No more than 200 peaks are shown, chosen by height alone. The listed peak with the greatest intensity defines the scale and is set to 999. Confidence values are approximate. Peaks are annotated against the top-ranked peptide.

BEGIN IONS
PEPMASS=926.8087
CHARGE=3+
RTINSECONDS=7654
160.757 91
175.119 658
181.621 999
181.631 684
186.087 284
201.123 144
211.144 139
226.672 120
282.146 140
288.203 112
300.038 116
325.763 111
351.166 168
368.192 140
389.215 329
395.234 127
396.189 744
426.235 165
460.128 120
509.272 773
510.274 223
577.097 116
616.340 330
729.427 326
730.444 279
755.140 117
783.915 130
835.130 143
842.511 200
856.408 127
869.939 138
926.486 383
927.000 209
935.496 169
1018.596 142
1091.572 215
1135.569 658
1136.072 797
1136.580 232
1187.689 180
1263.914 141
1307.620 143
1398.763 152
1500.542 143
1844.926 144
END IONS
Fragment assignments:
282.146,b3
368.192,a4
389.215,y3
396.189,b4
426.235,int(PSLQ)
509.272,b5
510.274,b5 isotope
616.340,y5
729.427,y6
842.511,y7
1135.569,y20++
1136.072,y20++ isotope
1136.580,y20++ 2nd isotope
1398.763,y12
1844.926,y16
Peptide call: [Gln->pyro-Glu]-QVANLPSLQGEMEGLEEQILNLNQK, probability 0.90
Calculated monoisotopic mass: 2777.3906 Da; Intensity explained: 45%; Cleavages seen: 9 of 24; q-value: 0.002; Measured neutral mass: 2777.404 Da; Residues the ladder does not order: Q1-A3, P6-Q9, G10-E13, G14-Q18, N21-L22, N23-K25

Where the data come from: The sample was sourced from Cricetulus griseus. Recorded for this sample: strain: CHO-K1GS (non-antibody producing); material: cell pellet; medium: CD FortiCHO with 4 mM L-glutamine; treatment: cycloheximide before harvest; dose: 100 µg/ml for 5 min; time: 96 h (exponential phase). Peptides were generated by digestion with trypsin. Instrument used: Orbitrap Eclipse. Fragmentation used: HCD.